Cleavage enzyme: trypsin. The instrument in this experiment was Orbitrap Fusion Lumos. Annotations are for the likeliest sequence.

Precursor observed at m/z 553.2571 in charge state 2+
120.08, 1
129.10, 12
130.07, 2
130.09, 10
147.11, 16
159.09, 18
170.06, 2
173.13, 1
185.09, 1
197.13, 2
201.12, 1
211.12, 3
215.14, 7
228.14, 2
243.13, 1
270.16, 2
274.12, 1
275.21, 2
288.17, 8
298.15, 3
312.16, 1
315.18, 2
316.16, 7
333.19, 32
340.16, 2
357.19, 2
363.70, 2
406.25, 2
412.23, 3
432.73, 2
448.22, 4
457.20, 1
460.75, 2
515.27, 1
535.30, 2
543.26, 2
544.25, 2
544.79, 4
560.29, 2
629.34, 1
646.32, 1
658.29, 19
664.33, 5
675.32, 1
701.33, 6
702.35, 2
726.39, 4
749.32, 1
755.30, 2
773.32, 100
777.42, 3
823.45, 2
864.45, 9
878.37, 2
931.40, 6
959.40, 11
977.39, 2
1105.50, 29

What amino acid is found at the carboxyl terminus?
K, that is, lysine.

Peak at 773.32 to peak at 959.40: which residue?
Difference 186.08, in line with tryptophan (W) (residue mass 186.08).

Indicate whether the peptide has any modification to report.
Nope.

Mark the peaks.
147.11 (y1+ +K), 333.19 (y2+ +W), 448.22 (y3+ +D), 749.32 (y5+ +WD), 878.37 (y6+ +E), 228.14 (b2+ +AR), 357.19 (b3+ +E), 543.26 (b4+ +W), 658.29 (b5+ +D), 773.32 (b6+ +D), 959.40 (b7+ +W), 129.10 (y1-H2O+), 130.09 (y1-NH3+), 315.18 (y2-H2O+), 316.16 (y2-NH3+), 211.12 (b2-NH3+), 340.16 (b3-NH3+), 755.30 (b6-H2O+), 515.27 (a4+), 931.40 (a7+), 544.25 (prec-H2O++), 1105.50 (prec+), 159.09 (immonium W)

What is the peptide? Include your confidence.
1) AREWDDWK	99%